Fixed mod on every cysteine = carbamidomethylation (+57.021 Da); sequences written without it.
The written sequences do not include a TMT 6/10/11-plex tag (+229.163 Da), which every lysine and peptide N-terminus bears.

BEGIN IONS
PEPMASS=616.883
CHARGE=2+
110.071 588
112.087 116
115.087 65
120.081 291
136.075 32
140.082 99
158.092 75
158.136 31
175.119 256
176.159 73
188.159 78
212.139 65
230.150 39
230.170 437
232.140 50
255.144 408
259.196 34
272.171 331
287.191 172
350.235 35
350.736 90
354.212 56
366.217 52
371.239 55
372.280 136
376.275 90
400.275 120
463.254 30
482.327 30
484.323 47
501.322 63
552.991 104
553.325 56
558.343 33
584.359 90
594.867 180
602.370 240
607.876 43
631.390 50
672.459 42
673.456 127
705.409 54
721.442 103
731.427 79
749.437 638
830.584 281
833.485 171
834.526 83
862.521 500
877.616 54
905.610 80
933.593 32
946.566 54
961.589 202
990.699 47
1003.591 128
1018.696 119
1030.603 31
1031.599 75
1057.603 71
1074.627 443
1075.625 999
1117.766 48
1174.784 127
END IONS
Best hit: GITTFIVPR
ID confidence: 0.99
Chemical formula: C55[13C]4H98N13[15N]O14 | Bond coverage: 8 of 8 | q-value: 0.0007 | Organism: Nematostella vectensis | Observed mass: 1231.751 Da
Assigned peaks: Imm-R-NH3 (112.087); Imm-F (120.081); y1-NH3 (158.092); y1 (175.119); tag ion (230.170); y2-NH3 (255.144); a1 (259.196); y2 (272.171); b1 (287.191); y3-NH3 (354.212); y3 (371.239); a2 (372.280); b2 (400.275); int. ITTF (463.254); y4 (484.323); b3 (501.322); b4-H2O (584.359); b4 (602.370); p-H2O^2 (607.876); y5 (631.390); a5 (721.442); b5-H2O (731.427); b5 (749.437); y7 (833.485); a6 (834.526); b6 (862.521); a7 (933.593); y8 (946.566); b7 (961.589)

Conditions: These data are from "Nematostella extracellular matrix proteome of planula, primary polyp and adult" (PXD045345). The sample originates from Nematostella vectensis. Experimental condition: material: decellularized mesoglea (extracellular matrix). The peptides come from proteins digested with trypsin. The instrument in this experiment was Q Exactive.